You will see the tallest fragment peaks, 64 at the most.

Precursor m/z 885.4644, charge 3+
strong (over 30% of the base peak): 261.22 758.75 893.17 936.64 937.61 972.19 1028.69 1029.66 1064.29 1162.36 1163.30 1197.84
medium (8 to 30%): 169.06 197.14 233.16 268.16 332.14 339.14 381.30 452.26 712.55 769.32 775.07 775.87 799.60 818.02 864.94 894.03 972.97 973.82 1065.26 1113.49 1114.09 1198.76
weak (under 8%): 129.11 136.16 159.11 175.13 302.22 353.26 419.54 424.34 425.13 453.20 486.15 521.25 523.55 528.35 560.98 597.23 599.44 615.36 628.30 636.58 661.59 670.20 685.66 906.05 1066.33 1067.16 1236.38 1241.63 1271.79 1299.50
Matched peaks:
175.13 → y1 +R
758.75 → y13++
893.17 → y16++ +GPD
936.64 → y17++ +S
972.19 → y18++ +A
1028.69 → y19++ +L
1064.29 → y20++ +A
1162.36 → y22++ +PV
775.07 → y22+++
1197.84 → y23++ +A
261.22 → b2 +LF
332.14 → b3 +A
528.35 → b5 +PV
599.44 → b6 +A
712.55 → b7 +L
233.16 → a2
1113.49 → y21++ or b22++
136.16 → imm. Y
First choice: LFAPVALASGPDGSVYVGDFNFVRR
Certainty: confident
Formula: C123H184N32O34
Calculated monoisotopic mass: 2653.3653 Da
Explained intensity: 54%
Bond coverage: 9 of 24
From protein: Teneurin-1 (Tenm1, Q9WTS4)
Protein positions: 1193-1217
Organism: Mus musculus
Measured neutral mass: 2653.371 Da
Order taken from the database: L1-F2, P4-V5, G10-D12, G13-R24

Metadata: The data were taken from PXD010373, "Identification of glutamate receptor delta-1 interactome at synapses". Sample origin: Mus musculus. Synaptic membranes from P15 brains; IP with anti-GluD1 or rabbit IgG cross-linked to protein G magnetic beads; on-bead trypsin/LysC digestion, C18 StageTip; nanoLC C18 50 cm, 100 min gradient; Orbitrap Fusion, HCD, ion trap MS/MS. Sample details: strain: Swiss; material: brain synaptic membrane fraction; time: postnatal day 15; extract: immunoprecipitation, on-bead tryptic digest. enzyme=trypsin. MS2 spectra: HCD, acquired on Orbitrap Fusion Lumos. Low-resolution MS/MS; allow 0.5 m/z on fragment masses.